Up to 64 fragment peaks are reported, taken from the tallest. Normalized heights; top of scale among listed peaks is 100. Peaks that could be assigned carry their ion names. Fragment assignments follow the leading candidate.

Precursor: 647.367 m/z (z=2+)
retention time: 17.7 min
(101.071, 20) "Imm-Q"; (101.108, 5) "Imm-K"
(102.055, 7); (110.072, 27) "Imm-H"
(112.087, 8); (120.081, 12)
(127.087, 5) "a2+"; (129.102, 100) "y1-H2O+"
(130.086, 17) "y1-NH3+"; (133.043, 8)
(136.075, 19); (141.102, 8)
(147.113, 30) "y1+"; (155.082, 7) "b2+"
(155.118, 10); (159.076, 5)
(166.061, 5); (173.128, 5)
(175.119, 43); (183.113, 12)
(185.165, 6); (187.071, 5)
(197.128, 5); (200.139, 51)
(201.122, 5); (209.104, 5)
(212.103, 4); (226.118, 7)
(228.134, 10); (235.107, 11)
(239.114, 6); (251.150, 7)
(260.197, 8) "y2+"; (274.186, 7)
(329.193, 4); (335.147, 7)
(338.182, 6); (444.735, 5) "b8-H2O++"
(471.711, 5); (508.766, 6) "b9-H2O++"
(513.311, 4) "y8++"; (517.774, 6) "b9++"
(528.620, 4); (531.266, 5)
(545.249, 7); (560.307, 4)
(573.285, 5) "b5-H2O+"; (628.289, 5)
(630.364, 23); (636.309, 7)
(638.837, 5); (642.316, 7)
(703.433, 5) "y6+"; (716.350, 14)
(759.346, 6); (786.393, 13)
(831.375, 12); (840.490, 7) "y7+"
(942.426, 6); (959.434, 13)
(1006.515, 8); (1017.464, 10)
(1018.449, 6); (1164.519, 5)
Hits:
1. GPNK[+57.0215]HTLTQIK, low, 40%
2. [+57.0215]-GPNKHTLTQIK, very low, 25%
The fragments leave the site open.
Observed mass: 1292.719 Da

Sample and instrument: Taxonomy: Homo sapiens. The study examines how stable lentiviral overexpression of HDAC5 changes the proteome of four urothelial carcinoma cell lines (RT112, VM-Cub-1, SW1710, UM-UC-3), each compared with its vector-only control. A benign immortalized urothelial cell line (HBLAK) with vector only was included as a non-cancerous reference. Sample conditions: strain: VM-CUB-1; material: cultured cells; genotype: empty vector control; health: urothelial carcinoma; medium: DMEM GlutaMAX with 10% fetal calf serum. Proteolysis was carried out with trypsin. The instrument was Q Exactive, and the fragmentation method was HCD.